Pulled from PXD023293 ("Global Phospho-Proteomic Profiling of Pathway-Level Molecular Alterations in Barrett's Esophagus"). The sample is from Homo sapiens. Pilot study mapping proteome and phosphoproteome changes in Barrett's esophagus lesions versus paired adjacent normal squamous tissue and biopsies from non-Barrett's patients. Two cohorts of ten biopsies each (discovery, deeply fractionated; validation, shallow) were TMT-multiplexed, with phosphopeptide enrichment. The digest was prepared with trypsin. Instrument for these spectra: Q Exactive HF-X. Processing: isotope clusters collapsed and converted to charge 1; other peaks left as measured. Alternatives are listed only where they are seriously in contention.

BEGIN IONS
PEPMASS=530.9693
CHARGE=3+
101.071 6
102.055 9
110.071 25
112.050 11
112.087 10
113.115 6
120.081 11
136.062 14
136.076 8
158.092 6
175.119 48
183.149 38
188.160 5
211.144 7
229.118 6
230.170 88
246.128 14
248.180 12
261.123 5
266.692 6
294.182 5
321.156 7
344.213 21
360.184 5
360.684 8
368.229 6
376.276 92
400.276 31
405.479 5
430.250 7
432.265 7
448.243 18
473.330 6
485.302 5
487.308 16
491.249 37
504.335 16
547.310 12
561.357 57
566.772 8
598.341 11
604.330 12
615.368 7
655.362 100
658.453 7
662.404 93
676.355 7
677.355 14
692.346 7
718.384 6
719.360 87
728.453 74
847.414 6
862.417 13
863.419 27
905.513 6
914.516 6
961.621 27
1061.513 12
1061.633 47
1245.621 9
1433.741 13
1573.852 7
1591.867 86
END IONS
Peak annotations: 101.071 [imm(Q)], 230.170 [intact tag], 344.213 [b1], 376.276 [y1], 487.308 [y2-NH3], 491.249 [b2], 504.335 [y2], 561.357 [y3], 604.330 [b3], 655.362 [b4-CH4SO], 662.404 [y4], 719.360 [b4]
ID: [TMT6plex]-NM[Oxidation]LDPITGQK[TMT6plex]
Confidence in the match: 99%
PTMs: a TMT 6/10/11-plex tag on the N-terminus, oxidation on M2 and a TMT 6/10/11-plex tag on K10
Formula: C63[13C]8H121N15[15N]2O21S
Calculated mass: 1589.8853 Da
Precursor mass error: +0.5 ppm
Explained intensity: 45%
Cleavages seen: 8 of 9
Protein: Envoplakin (EVPL, Q92817)
Organism: Homo sapiens
Measured neutral mass: 1589.886 Da